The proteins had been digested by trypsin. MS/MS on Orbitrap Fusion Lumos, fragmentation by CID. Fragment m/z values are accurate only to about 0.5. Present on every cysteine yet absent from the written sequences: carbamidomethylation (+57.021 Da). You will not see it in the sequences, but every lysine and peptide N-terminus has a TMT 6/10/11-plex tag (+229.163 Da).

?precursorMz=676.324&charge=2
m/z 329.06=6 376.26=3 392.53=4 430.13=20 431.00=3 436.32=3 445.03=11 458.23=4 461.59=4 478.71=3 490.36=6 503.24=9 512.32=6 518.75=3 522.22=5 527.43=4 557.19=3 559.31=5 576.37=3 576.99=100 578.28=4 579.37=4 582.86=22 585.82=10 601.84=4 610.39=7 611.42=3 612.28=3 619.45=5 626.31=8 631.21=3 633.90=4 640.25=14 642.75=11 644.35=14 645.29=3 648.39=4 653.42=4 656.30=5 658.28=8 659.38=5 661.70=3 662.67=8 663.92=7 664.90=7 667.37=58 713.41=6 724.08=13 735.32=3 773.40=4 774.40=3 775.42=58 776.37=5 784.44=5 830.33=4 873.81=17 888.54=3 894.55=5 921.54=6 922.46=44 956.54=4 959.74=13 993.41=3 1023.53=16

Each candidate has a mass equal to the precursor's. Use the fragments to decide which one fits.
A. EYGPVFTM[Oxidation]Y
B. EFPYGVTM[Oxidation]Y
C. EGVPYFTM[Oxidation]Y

Answer: A (EYGPVFTM[Oxidation]Y). b and y ions matched: 11 for A, 6 for B and 8 for C.

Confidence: 0.99
Annotation: 329.06 = y2, 430.13 = y3, 431.00 = y3 iso1, 522.22 = b2, 576.99 = y4, 579.37 = b3, 658.28 = b4-H2O or y5-H2O, 667.37 = p-H2O++, 773.40 = y6, 775.42 = b5, 776.37 = b5 iso1, 830.33 = y7, 922.46 = b6, 993.41 = y8, 1023.53 = b7